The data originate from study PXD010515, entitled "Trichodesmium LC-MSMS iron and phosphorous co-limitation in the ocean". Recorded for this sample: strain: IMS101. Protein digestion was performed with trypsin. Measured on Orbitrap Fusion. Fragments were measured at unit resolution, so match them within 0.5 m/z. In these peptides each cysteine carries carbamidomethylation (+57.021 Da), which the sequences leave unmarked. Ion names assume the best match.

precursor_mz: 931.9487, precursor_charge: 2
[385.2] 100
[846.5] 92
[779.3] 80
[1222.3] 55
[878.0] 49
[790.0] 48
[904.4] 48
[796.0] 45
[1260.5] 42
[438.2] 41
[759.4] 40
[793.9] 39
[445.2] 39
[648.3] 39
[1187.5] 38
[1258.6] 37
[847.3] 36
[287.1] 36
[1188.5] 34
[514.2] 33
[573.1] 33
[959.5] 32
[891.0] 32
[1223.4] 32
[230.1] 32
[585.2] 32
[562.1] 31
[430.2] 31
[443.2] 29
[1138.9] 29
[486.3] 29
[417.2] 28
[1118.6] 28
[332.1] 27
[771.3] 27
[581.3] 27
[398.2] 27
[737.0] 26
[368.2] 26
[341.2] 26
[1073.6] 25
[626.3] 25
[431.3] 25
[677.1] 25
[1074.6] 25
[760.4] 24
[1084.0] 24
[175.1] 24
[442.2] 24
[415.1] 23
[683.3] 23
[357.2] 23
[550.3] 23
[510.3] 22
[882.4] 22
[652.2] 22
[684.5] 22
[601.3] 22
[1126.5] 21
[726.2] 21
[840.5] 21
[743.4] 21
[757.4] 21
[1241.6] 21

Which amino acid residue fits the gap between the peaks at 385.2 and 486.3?
A residue mass of 101.0, that of threonine (T), matches the observed gap of 101.1.

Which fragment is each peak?
385.2 = y3 | 846.5 = y7 | 904.4 = b8 | 759.4 = y6 | 445.2 = b4 | 1187.5 = y10 | 1258.6 = y11 | 847.3 = y7 iso1 | 1188.5 = y10 iso1 | 959.5 = y8 | 486.3 = y4 | 417.2 = a4 | 332.1 = b3 | 581.3 = y5-H2O | 368.2 = y3-NH3 | 1073.6 = y9 | 760.4 = y6 iso1 | 175.1 = y1 | 1241.6 = y11-NH3

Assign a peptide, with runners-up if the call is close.
[-17.0265]-QGYLCANNISCITPIR
Certainty: 0.99
Not ruled out: nothing close

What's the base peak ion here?
The signal at m/z 385.2 is annotated y3: the last 3 residues (PIR), charge 1+.

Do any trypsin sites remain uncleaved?
The peptide contains none.